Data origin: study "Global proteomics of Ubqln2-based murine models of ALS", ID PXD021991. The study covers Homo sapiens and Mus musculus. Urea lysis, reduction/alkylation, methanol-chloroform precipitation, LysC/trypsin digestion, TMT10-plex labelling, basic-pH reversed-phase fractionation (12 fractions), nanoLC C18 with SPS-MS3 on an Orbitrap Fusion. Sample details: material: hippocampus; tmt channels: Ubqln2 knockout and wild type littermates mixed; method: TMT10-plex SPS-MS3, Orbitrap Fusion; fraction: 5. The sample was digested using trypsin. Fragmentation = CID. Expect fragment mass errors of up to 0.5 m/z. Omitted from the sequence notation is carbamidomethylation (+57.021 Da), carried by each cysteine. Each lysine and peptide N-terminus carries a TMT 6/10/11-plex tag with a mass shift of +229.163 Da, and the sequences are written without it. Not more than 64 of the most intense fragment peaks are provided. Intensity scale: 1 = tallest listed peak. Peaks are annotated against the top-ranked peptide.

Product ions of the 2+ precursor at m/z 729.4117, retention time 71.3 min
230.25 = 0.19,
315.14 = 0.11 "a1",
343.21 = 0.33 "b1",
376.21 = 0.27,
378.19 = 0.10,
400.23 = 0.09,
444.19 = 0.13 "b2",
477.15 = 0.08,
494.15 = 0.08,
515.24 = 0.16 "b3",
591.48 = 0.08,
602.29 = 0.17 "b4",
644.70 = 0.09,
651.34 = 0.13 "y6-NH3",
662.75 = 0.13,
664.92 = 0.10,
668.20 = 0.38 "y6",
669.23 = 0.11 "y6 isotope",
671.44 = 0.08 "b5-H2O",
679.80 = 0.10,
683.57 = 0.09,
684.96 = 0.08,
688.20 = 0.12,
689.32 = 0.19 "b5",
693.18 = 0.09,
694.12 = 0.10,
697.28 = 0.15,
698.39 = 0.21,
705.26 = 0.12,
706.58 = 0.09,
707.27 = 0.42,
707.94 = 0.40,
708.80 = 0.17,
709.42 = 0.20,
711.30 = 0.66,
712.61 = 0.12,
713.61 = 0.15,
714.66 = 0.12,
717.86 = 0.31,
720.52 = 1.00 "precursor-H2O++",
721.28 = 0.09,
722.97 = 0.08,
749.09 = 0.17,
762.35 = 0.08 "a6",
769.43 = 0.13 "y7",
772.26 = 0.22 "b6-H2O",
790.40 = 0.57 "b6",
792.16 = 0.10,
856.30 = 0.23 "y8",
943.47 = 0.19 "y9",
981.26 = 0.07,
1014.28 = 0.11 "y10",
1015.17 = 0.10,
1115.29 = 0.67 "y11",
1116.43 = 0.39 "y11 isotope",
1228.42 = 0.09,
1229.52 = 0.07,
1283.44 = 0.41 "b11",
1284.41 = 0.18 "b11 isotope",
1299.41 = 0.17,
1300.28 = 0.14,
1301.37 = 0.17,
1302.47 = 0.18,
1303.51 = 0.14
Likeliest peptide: LTASSTPPALDR
P(correct): 0.99
Theoretical neutral mass: 1456.8088 Da; Precursor error: -0.0 ppm; Backbone bonds with an ion: 7 of 11; Source protein: Exportin-4 (Xpo4, Q9ESJ0); Organism: Mus musculus; Measured neutral mass: 1456.809 Da